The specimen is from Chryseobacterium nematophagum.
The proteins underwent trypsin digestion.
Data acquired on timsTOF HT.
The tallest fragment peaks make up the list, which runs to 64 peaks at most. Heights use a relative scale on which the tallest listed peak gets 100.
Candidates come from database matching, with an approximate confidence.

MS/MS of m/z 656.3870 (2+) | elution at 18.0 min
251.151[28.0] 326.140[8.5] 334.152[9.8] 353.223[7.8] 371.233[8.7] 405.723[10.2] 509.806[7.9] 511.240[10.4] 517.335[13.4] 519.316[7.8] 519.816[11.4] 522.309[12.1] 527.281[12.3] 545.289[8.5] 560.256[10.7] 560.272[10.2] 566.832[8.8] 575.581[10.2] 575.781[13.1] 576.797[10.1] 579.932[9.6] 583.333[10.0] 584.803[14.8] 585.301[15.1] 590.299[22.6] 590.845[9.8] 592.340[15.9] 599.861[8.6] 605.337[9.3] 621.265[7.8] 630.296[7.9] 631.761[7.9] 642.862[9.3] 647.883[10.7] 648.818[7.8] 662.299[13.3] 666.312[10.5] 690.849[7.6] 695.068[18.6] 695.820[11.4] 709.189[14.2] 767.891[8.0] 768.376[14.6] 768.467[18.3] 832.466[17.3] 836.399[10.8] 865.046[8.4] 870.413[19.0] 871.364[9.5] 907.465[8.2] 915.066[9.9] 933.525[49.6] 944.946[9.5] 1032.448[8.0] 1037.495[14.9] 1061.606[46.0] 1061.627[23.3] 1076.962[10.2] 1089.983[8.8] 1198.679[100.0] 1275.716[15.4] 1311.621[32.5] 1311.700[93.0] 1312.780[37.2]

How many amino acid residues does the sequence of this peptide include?
11 residues long.

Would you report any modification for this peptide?
No, nothing to report.

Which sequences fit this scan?
IHKTDSIKLEK
Confidence: 0.99

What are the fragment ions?
517.335 y4, 933.525 y8, 1061.627 y9, 1198.679 y10, 251.151 b2, 583.333 b10^2, 371.233 y3-H2O, 522.309 y9-H2O^2, 590.845 y10-H2O^2, 509.806 b9-H2O^2

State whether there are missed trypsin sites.
The chain stayed uncut after K3 and K8, which makes 2.